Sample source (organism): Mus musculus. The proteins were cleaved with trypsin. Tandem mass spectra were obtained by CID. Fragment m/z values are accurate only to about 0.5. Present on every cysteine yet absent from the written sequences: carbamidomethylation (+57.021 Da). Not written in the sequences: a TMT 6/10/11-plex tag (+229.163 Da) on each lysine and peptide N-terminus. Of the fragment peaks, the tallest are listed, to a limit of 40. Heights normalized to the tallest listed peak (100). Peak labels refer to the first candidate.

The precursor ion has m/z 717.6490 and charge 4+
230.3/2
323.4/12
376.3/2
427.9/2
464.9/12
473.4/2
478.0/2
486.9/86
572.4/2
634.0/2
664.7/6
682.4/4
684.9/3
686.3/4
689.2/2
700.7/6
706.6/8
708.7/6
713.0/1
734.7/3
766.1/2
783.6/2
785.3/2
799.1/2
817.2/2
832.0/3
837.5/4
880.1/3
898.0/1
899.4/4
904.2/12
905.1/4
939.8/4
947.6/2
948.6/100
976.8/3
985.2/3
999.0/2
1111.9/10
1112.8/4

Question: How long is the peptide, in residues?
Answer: Residue count: 22.

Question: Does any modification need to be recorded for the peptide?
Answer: No, nothing to report.

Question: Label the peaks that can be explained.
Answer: 376.3 is y1, 323.4 is y3^2, 486.9 is y6^2, 985.2 is y15^2, 473.4 is b3, 572.4 is b4, 686.3 is b5, 899.4 is b7, 783.6 is b13^2, 948.6 is b16^2, 1111.9 is b19^2

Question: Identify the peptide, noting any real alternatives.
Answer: {"GSVVNVNPTNTRPQSDTPEIRK": "99%"}

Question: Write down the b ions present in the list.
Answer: b3, b4, b5, b7, b13, b16 and b19.

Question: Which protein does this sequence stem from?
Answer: Mitogen-activated protein kinase kinase kinase kinase 4 (Map4k4, P97820), residues 893 to 914; it is shared, with other genes numbering 1.